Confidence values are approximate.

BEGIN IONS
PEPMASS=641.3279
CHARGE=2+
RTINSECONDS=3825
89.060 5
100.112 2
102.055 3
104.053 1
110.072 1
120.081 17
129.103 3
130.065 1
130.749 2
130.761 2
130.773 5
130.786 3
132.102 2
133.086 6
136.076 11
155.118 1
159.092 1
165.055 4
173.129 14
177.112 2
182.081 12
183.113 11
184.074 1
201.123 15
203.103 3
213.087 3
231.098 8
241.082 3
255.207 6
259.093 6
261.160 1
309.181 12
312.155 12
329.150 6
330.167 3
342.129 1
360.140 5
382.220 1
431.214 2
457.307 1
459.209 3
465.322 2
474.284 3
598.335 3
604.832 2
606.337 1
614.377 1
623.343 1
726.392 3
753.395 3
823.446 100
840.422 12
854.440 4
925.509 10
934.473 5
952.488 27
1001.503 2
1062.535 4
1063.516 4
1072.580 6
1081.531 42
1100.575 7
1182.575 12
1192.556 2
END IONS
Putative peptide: VTEEPQRLFY [99%]
Mods: none | Molecular formula: C59H88N14O18 | Precursor error: +0.9 ppm | Intensity explained: 78%
Peak identities: 102.055 -> E immonium | 120.081 -> F immonium | 136.076 -> Y immonium | 173.129 -> a(2) | 182.081 -> y(1) | 183.113 -> b(2)-H2O | 201.123 -> b(2) | 203.103 -> int TE-CO | 213.087 -> int TE-H2O | 231.098 -> int TE | 241.082 -> int EE-H2O | 259.093 -> int EE | 261.160 -> int LF | 312.155 -> b(3)-H2O | 329.150 -> y(2) | 330.167 -> b(3) | 342.129 -> int TEE-H2O | 360.140 -> int TEE | 382.220 -> int PQR | 431.214 -> a(4) | 459.209 -> b(4) | 598.335 -> y(4) | 726.392 -> y(5) | 823.446 -> y(6) | 840.422 -> b(7) | 934.473 -> y(7)-H2O | 952.488 -> y(7) | 1063.516 -> y(8)-H2O | 1072.580 -> a(9) | 1081.531 -> y(8) | 1100.575 -> b(9) | 1182.575 -> y(9)

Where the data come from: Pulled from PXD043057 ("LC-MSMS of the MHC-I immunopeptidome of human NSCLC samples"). The sample was obtained from Homo sapiens. Sample conditions: material: lung tumor tissue; clinical group: non-small cell lung carcinoma; extract: MHC class I immunoprecipitation (W6/32), eluted peptides. Digestion: none; peptides measured without protease treatment. Data were collected on orbitrap.